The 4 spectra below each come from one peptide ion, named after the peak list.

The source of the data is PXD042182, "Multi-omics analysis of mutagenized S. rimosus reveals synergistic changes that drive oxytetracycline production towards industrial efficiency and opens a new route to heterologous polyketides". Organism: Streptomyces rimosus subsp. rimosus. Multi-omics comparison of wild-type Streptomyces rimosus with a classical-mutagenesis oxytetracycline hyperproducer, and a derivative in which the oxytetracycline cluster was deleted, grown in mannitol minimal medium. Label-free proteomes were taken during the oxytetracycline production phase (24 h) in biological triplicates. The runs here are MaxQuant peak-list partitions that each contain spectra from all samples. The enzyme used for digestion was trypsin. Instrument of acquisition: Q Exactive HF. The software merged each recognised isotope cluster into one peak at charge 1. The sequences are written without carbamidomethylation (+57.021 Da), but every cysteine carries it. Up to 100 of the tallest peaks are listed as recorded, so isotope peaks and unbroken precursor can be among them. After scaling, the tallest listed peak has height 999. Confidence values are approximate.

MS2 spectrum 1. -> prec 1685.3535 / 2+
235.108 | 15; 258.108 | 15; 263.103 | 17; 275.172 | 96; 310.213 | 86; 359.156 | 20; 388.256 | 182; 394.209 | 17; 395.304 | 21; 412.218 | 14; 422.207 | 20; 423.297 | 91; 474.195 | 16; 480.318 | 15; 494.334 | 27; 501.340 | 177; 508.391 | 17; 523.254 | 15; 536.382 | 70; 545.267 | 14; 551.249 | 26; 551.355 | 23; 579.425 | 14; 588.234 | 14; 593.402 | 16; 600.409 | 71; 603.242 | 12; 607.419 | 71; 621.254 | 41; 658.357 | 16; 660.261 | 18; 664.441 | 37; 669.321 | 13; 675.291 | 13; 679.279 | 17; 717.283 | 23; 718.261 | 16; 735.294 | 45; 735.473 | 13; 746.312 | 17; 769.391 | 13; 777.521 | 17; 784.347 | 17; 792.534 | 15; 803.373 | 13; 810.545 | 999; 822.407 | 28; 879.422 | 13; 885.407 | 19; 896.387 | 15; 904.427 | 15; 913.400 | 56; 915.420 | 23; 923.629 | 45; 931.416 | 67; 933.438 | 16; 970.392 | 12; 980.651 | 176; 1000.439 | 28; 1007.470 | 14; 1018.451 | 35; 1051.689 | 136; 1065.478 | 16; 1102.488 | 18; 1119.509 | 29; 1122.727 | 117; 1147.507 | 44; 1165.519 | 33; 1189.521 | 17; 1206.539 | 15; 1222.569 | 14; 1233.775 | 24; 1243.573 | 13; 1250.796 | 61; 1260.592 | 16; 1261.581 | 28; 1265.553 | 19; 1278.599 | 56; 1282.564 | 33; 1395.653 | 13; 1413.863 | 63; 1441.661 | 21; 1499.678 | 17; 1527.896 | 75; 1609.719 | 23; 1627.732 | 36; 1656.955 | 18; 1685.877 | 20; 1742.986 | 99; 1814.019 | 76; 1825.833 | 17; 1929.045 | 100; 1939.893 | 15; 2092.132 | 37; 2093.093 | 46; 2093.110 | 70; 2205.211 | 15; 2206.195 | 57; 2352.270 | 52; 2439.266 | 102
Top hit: DFTQEGGPVSFIYDASQNYQAAGIPLVILAGK
Match probability: 0.99
Precursor mass error: -0.1 ppm | Species: Streptomyces rimosus
Fragment matches: 235.108 is a2, 258.108 is QE internal, 263.103 is b2, 275.172 is y3, 310.213 is PLV internal, 359.156 is TQE internal, 388.256 is y4, 423.297 is IPLV internal, 474.195 is b4-H2O, 501.340 is y5, 536.382 is PLVIL internal, 600.409 is y6, 603.242 is b5-H2O, 607.419 is PLVILA internal, 621.254 is b5, 660.261 is b6-H2O, 717.283 is b7-H2O, 735.294 is b7, 810.545 is y8, 913.400 is b9-H2O, 923.629 is y9, 931.416 is b9, 980.651 is y10, 1000.439 is b10-H2O, 1018.451 is b10, 1051.689 is y11, 1122.727 is y12, 1147.507 is b11-H2O, 1165.519 is b11, 1250.796 is y13, 1260.592 is b12-H2O, 1261.581 is b12-NH3, 1278.599 is b12, 1441.661 is b13, 1527.896 is y15, 1609.719 is b15-H2O, 1627.732 is b15, 1742.986 is y17, 1814.019 is y18, 1929.045 is y19, 2205.211 is y21, 2352.270 is y22

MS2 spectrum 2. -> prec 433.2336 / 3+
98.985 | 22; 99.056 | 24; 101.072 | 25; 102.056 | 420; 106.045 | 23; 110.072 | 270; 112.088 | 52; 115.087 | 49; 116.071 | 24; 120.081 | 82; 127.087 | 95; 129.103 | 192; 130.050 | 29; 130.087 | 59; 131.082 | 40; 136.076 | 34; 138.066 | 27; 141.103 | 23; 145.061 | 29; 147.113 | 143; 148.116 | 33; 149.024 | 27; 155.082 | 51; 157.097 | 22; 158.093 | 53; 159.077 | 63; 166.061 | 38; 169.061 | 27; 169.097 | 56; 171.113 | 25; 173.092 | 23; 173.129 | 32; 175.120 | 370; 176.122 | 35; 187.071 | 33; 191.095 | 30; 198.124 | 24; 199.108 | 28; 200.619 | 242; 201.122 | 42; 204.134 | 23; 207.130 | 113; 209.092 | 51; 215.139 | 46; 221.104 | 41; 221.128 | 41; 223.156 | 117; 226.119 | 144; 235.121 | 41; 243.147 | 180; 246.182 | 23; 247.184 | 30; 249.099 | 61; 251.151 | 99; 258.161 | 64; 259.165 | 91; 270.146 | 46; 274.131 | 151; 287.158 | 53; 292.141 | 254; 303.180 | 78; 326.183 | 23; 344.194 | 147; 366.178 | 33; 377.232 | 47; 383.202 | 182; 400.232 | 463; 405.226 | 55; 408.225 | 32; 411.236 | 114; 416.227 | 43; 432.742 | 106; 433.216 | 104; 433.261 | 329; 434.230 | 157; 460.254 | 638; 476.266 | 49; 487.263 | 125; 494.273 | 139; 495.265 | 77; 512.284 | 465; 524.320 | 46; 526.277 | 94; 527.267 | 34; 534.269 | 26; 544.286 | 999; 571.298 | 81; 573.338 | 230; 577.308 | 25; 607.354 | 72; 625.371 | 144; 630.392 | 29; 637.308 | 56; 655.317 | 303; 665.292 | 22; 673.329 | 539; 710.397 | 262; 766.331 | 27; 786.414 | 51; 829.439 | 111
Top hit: NKTPALEGSPQR
Match probability: 0.99
Precursor mass error: +0.3 ppm | Species: Streptomyces rimosus
Fragment matches: 101.072 is imm Q, 102.056 is imm E, 112.088 is imm R-NH3, 141.103 is PA-CO internal, 145.061 is GS internal, 158.093 is y1-NH3, 159.077 is EG-CO internal, 169.061 is EG-H2O internal, 169.097 is PA internal, 171.113 is TP-CO internal, 175.120 is y1, 176.122 is y1 isotope, 187.071 is EG internal, 199.108 is TP internal, 200.619 is y3++, 201.122 is y3++ isotope, 221.128 is b4++, 226.119 is b2-NH3, 243.147 is b2, 270.146 is TPA internal, 303.180 is y2, 326.183 is b3-H2O, 344.194 is b3, 383.202 is y3-NH3, 400.232 is y3, 487.263 is y4, 494.273 is b5-H2O, 512.284 is b5, 526.277 is y5-H2O, 544.286 is y5, 607.354 is b6-H2O, 625.371 is b6, 655.317 is y6-H2O, 673.329 is y6, 786.414 is y7

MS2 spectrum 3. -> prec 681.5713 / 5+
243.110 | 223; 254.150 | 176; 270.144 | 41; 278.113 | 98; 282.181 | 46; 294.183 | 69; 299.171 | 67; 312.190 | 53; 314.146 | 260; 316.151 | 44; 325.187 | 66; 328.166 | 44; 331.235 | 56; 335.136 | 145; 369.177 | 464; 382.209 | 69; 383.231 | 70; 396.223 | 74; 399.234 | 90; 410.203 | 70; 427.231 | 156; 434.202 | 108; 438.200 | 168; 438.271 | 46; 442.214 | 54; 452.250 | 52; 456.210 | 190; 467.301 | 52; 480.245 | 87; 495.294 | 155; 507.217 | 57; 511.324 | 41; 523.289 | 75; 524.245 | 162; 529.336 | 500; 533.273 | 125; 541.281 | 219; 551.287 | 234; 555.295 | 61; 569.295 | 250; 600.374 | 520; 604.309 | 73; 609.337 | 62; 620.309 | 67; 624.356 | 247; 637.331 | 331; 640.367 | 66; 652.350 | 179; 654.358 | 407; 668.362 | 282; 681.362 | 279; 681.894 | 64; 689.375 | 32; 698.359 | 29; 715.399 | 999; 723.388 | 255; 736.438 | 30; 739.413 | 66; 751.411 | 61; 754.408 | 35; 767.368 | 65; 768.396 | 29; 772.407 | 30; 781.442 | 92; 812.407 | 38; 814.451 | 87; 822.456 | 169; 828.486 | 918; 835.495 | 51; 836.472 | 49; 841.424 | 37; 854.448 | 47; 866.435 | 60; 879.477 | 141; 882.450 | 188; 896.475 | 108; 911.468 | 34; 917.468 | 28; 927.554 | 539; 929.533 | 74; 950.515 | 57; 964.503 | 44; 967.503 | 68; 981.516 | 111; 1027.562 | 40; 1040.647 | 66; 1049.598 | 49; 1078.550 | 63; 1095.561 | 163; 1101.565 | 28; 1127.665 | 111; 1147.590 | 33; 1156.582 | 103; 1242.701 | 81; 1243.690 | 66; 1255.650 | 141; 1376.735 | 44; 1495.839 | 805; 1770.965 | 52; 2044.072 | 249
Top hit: GGQAINLPMVGGPIAVGYNVPGVDSLVLDAPTLAK
Match probability: 0.99
Precursor mass error: -0.6 ppm | Species: Streptomyces rimosus
Fragment matches: 243.110 is b3, 254.150 is VPG internal, 270.144 is APT internal, 278.113 is YN internal, 282.181 is PIA internal, 294.183 is PTL-H2O internal, 299.171 is AIN internal, 312.190 is PTL internal, 314.146 is b4, 316.151 is DSL internal, 325.187 is NLP internal, 331.235 is y3, 335.136 is GYN internal, 369.177 is PGVD internal, 383.231 is APTL internal, 399.234 is a5, 410.203 is b5-NH3, 427.231 is b5, 434.202 is VGYN internal, 438.271 is INLP internal, 442.214 is PMVGG internal, 456.210 is PGVDS internal, 511.324 is y5-H2O, 524.245 is b6-NH3, 529.336 is y5, 541.281 is b6, 569.295 is PGVDSL internal, 600.374 is y6, 637.331 is b7-NH3, 654.358 is b7, 715.399 is y7, 739.413 is y15-H2O++, 751.411 is b8, 828.486 is y8, 882.450 is b9, 927.554 is y9, 964.503 is b10-NH3, 981.516 is b10, 1040.647 is y10, 1078.550 is b12-NH3, 1095.561 is b12, 1127.665 is y11, 1242.701 is y12, 1376.735 is b15, 1495.839 is y15

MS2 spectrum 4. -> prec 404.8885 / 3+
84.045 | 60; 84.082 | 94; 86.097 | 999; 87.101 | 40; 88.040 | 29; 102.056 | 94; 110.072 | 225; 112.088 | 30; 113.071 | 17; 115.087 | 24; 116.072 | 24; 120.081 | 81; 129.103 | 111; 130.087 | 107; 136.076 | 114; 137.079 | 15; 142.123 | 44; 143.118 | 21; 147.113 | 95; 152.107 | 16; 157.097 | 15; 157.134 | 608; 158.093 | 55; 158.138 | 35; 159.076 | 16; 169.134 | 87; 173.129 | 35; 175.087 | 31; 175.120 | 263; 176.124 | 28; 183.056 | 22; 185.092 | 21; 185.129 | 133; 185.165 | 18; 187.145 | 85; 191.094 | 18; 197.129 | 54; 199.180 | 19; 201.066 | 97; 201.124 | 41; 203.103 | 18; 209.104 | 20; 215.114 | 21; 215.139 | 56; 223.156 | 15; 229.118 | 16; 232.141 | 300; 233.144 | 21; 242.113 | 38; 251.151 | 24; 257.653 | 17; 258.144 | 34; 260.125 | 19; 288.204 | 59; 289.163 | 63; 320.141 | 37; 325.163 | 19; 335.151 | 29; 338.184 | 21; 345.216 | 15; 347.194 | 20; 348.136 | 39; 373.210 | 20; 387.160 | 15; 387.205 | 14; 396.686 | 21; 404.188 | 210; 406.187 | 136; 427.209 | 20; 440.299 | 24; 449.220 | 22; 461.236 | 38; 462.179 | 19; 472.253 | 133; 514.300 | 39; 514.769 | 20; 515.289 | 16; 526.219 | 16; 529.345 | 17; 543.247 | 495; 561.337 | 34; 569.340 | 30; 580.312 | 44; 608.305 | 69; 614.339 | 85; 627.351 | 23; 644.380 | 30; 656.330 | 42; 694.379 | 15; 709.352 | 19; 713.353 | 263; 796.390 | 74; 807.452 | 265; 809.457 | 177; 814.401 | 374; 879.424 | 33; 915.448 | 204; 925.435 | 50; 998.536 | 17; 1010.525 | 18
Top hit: AILTTGIHACR
Match probability: 0.99
Precursor mass error: -0.7 ppm | Species: Streptomyces rimosus
Fragment matches: 86.097 is imm L/I, 87.101 is imm L/I isotope, 110.072 is imm H, 112.088 is imm R-NH3, 157.134 is a2, 158.093 is y1-NH3, 158.138 is a2 isotope, 159.076 is TG internal, 175.120 is y1, 176.124 is y1 isotope, 185.092 is TT-H2O internal, 185.129 is b2, 187.145 is LT-CO internal, 197.129 is LT-H2O internal, 203.103 is TT internal, 209.104 is HA internal, 215.139 is LT internal, 223.156 is IH-CO internal, 242.113 is TTG-H2O internal, 251.151 is IH internal, 260.125 is TTG internal, 335.151 is y2, 373.210 is LTTG internal, 449.220 is y8-H2O++, 514.769 is y9++, 526.219 is y4-NH3, 543.247 is y4, 656.330 is y5, 713.353 is y6, 796.390 is y7-H2O, 814.401 is y7, 915.448 is y8, 1010.525 is y9-H2O